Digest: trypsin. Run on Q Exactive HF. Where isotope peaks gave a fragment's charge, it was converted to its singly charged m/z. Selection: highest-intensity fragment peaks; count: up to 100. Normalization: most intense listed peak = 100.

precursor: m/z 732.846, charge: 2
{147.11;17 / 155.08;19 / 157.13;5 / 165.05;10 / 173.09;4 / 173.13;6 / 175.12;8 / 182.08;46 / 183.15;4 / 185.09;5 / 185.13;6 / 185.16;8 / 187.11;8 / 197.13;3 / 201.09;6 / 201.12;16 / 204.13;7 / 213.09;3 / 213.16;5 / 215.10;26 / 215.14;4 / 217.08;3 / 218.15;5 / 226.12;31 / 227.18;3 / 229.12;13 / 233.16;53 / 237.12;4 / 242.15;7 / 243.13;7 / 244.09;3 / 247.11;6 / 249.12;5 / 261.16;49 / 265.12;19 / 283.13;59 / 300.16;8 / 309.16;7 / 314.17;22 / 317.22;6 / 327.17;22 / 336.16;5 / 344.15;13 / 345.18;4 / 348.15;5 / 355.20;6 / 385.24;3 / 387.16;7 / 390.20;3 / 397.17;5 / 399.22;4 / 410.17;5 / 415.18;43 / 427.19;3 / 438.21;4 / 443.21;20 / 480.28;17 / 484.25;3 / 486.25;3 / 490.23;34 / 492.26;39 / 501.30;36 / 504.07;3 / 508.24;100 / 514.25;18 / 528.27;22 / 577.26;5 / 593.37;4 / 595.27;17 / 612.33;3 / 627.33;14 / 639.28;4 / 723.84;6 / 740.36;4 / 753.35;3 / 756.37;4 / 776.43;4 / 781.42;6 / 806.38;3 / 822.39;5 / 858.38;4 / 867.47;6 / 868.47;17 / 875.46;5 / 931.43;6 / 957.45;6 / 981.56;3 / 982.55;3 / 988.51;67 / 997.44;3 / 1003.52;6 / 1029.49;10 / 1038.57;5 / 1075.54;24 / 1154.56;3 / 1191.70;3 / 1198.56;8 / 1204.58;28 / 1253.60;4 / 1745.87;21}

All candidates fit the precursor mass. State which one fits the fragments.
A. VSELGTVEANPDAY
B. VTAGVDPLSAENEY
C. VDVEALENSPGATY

C, VDVEALENSPGATY. The number of matched b and y ions is 3 for A, 3 for B and 11 for C.

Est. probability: 99%
Peak identities: [(182.08, "y1"), (283.13, "y2"), (508.24, "y5"), (595.27, "y6"), (215.10, "b2"), (314.17, "b3"), (443.21, "b4"), (514.25, "b5"), (627.33, "b6"), (756.37, "b7"), (957.45, "b9"), (265.12, "y2-H2O"), (336.16, "y3-H2O"), (490.23, "y5-H2O"), (577.26, "y6-H2O"), (187.11, "a2"), (486.25, "a5"), (723.84, "parent-H2O 2+"), (226.12, "int(PGA)"), (300.16, "int(VEA)"), (327.17, "int(PGAT)"), (344.15, "int(DVE)"), (415.18, "int(DVEA)")]